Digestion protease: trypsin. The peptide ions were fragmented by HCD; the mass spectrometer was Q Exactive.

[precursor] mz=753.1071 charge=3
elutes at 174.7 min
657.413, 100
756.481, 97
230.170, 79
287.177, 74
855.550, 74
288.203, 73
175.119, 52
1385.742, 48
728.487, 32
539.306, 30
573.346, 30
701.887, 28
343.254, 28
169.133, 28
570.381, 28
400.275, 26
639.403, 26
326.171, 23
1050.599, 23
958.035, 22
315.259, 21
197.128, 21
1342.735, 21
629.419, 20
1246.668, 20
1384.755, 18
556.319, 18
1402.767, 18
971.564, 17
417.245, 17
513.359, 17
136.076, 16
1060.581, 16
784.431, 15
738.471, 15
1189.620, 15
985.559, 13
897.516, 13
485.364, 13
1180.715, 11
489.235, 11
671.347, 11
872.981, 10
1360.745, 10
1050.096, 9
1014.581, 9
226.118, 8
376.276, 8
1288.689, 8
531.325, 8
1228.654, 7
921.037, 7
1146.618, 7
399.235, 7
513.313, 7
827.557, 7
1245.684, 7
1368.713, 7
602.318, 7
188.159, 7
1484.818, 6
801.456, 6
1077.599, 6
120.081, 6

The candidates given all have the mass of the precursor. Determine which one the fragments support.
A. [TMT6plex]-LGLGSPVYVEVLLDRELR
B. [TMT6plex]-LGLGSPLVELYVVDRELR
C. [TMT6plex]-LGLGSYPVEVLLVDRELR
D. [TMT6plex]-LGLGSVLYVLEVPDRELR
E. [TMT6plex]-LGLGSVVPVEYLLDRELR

Option: E; peptide: [TMT6plex]-LGLGSVVPVEYLLDRELR. Count the b and y ions that match: 15 for A, 14 for B, 14 for C, 15 for D and 22 for E.

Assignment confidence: near certain
Matched peaks: y1 (175.119), y2 (288.203), y3 (417.245), y4 (573.346), y4^2 (287.177), y6 (801.456), y8 (1077.599), y8^2 (539.306), y11 (1402.767), y11^2 (701.887), y15^2 (872.981), y17^2 (958.035), b1 (343.254), b2 (400.275), b3 (513.359), b4 (570.381), b5 (657.413), b6 (756.481), b7 (855.550), b10 (1180.715), b15^2 (921.037), b16^2 (985.559), y3-H2O (399.235), y4-NH3 (556.319), y5-NH3 (671.347), y6-NH3 (784.431), y7-NH3 (897.516), y8-NH3 (1060.581), y9-NH3 (1189.620), y10-NH3 (1288.689), y11-H2O (1384.755), y11-NH3 (1385.742), y12-NH3 (1484.818), b5-H2O (639.403), b6-H2O (738.471), a1 (315.259), a3 (485.364), a5 (629.419), a6 (728.487), a7 (827.557), internal-VP-CO (169.133), internal-VP (197.128), internal-PVE (326.171), internal-PVEY (489.235), internal-PVEYL (602.318), Y immonium (136.076), whole tag (230.170)